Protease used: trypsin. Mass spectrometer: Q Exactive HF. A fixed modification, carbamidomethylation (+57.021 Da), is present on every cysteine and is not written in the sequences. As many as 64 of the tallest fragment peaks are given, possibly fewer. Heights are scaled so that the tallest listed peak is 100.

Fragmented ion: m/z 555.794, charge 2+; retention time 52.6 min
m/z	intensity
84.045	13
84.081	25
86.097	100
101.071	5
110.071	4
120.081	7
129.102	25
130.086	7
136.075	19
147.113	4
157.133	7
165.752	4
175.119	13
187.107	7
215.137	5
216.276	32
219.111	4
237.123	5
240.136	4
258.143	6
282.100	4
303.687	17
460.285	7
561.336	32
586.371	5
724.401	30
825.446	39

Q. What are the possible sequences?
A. DGLTYTATLR
Probability: 0.99

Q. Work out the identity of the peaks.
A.
175.119 → y1 +R
460.285 → y4 +ATL
561.336 → y5 +T
724.401 → y6 +Y
825.446 → y7 +T
258.143 → a3
215.137 → int(LT)
86.097 → immonium L/I
136.075 → immonium Y